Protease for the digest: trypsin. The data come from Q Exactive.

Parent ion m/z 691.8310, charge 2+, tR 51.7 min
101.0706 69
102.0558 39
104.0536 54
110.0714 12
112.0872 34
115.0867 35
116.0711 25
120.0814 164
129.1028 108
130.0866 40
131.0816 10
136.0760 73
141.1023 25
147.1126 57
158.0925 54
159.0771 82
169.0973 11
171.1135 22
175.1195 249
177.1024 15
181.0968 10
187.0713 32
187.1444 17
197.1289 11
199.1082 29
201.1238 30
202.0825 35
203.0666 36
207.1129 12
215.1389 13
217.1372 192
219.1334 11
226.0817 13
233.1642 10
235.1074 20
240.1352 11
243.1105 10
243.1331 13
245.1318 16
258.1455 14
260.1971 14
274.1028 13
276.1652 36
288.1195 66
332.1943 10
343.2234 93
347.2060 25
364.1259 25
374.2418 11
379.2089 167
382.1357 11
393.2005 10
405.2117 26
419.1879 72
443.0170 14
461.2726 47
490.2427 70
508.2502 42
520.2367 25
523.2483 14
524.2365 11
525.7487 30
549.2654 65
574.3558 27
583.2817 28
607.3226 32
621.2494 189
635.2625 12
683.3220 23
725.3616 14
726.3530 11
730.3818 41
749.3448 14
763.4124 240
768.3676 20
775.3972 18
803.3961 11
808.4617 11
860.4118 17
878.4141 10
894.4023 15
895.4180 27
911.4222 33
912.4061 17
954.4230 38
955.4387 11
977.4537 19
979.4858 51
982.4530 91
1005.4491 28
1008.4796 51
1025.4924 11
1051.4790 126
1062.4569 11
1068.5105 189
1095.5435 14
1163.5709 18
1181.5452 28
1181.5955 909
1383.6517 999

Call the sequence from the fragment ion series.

The 2+ precursor at m/z 691.8310 corresponds to a neutral mass of 1381.647 Da.

Here is the y series, read from the C-terminus and starting from water plus a proton (19.018):
y1 175.1195: +156.1017 = R
y2 276.1652: +101.0457 = T
y3 405.2117: +129.0465 = E
y4 520.2367: +115.0250 = D
y5 635.2625: +115.0258 = D
y7 895.4180: +260.1555 = a gap that could be F + L/I
y8 982.4530: +87.0350 = S
y9 1095.5435: +113.0905 = L/I
Last y -> MH+ (whole peptide): 287.11 = a gap that could be T + W

b series, reading in from the N-terminus, initial value a proton (1.007):
b2 159.0771: +158.0698 = a gap that could be A + S, or G + T
b3 288.1195: +129.0424 = E

That gives {158.0698}ELS{260.1555}DDETR; these steps do not settle the rest. Any L could be I.

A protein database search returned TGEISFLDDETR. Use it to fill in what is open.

TG accounts for the 158.0698 gap (calc. 158.069).
FL accounts for the 260.1555 gap (calc. 260.152).
Its calculated mass is 1381.636 Da, and the precursor gives 1381.647.

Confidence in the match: 99%
Assignments: 102.06 (immonium E), 112.09 (immonium R-NH3), 120.08 (immonium F), 131.08 (a2), 158.09 (y1-NH3), 159.08 (b2), 175.12 (y1), 276.17 (y2), 288.12 (b3), 405.21 (y3), 520.24 (y4), 635.26 (y5), 683.32 (p-NH3++), 730.38 (b7-H2O), 895.42 (y7), 982.45 (y8), 1095.54 (y9)
Likely interfering peptide: MIQNSSFLSNLK (2+), giving 147.11 (y1), 245.13 (b2), 260.20 (y2), 374.24 (y3), 461.27 (y4), 574.36 (y5), 808.46 (y7), 1008.48 (b9)